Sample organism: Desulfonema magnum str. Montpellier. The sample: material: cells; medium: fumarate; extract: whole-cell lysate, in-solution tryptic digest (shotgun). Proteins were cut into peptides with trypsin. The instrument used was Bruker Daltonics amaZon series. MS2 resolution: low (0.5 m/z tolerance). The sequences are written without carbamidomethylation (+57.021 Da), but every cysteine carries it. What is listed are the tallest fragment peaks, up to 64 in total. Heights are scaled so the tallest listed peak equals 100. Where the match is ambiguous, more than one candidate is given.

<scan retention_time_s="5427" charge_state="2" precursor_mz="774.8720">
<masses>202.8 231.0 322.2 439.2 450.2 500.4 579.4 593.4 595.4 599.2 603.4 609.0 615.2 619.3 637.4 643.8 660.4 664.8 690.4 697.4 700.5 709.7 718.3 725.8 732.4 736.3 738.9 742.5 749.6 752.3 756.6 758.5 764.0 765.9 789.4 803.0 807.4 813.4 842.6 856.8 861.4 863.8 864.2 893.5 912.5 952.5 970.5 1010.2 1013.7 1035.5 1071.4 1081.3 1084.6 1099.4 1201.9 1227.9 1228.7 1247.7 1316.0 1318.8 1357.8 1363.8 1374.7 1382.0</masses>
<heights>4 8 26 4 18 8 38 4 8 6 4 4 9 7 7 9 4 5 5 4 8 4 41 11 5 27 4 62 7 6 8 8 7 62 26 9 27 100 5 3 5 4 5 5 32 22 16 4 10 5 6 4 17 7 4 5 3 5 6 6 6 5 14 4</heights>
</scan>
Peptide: TEAYATVAYEQFR (prob. 99%)
Calculated monoisotopic mass: 1547.7256 Da | Matched intensity: 72% | Bonds covered: 11 of 12 | Protein match: Pyridoxal-phosphate dependent enzyme domain-containing protein (dnm_022990, A0A975GMX3) | Protein positions: 216-228
What each peak is:
322.2  y2
450.2  y3
579.4  y4
742.5  y5
813.4  y6
912.5  y7
1013.7  y8
1084.6  y9
1247.7  y10
1318.8  y11
231.0  b2
637.4  b6
736.3  b7
807.4  b8
970.5  b9
1099.4  b10
1374.7  b12
615.2  y10-18^2+
619.3  b6-18
718.3  b7-18
789.4  b8-18
952.5  b9-18
765.9  prec-18^2+